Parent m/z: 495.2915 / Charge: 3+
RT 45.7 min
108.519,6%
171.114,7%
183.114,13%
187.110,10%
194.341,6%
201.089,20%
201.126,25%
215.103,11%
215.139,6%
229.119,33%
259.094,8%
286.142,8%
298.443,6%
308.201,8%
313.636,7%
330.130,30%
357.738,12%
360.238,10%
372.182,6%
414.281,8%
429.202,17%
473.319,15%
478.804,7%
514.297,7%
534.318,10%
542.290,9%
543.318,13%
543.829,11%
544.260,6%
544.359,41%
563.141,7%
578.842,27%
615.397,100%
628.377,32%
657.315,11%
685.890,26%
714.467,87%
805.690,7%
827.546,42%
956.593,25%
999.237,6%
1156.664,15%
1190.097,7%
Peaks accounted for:
615.397: y6
714.467: y7
827.546: y8
544.359: y5
229.119: b2
628.377: y12(2+)
330.130: internal-AEE
578.842: y11(2+)
685.890: y13(2+)
201.126: a2
956.593: y9
201.089: internal-AE
429.202: internal-VAEE
473.319: y4
1156.664: y11
543.318: y10(2+)
357.738: y7(2+)
215.103: internal-DV
657.315: b6
360.238: y3
187.110: y2-NH3
534.318: y10-H2O(2+)
259.094: internal-EE
308.201: y6(2+)
286.142: internal-DVA
414.281: y8(2+)
171.114: internal-VA
478.804: y9(2+)
Candidate sequences: {"LDVAEEIVAALRGK": "99%"}
Modified residues: none
Monoisotopic mass: 1482.8406 Da
Explained intensity: 86%
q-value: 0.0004
From protein: D-3-phosphoglycerate dehydrogenase (SAMN02745219_03140, A0A1M6LFM6)
Position in protein: 293-306
Termini: one end was not made by the enzyme
Order taken from the database: R12-K14

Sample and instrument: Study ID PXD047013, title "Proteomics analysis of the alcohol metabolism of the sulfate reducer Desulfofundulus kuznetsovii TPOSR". This sample is of Desulfofundulus sp. TPOSR origin. enzyme=trypsin. Spectra were acquired by HCD fragmentation; the instrument was Orbitrap Exploris 480.